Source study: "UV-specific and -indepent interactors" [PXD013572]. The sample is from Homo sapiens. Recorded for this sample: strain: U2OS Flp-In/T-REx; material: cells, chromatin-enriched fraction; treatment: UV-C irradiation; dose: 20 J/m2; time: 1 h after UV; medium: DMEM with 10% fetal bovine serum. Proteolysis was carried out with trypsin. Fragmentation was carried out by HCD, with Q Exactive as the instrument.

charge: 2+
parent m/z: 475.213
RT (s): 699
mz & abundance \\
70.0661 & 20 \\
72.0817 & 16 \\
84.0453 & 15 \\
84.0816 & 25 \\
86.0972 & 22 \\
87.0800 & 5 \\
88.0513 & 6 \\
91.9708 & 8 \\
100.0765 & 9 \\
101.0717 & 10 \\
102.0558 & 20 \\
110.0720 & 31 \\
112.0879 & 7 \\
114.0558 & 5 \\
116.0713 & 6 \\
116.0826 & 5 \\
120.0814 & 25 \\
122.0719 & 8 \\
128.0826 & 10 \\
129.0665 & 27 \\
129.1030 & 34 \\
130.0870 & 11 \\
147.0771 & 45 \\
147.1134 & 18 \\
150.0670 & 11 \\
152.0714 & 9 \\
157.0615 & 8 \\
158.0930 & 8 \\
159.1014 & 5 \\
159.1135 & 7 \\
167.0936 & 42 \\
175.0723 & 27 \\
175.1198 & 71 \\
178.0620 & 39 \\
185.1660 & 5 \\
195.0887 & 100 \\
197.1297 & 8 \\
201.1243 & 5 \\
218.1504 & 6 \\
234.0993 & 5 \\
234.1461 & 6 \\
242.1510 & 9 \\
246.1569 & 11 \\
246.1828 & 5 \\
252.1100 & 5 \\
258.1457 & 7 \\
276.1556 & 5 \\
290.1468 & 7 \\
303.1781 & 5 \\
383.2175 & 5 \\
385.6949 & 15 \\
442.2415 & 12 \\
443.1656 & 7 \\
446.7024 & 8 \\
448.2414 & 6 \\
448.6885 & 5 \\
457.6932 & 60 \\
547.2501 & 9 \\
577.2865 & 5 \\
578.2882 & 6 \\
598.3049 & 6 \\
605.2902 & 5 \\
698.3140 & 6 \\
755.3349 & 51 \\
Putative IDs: {"GHGSSSFDR": "99%"}
Monoisotopic mass: 948.4050 Da
Intensity explained: 36%
Cleavages seen: 5 of 8
Organism: Homo sapiens
Observed mass: 948.411 Da
Peptide ends: one end was not made by the enzyme
Order not fixed by the main ion series: S4-F7
Marked peaks:
y1: 175.1198
y2: 290.1468
y6: 698.3140
y7: 755.3349
y8++: 446.7024
b2: 195.0887
b3: 252.1100
y1-NH3: 158.0930
b3-H2O: 234.0993
a2: 167.0936
imm H: 110.0720
imm R-NH3: 112.0879
imm F: 120.0814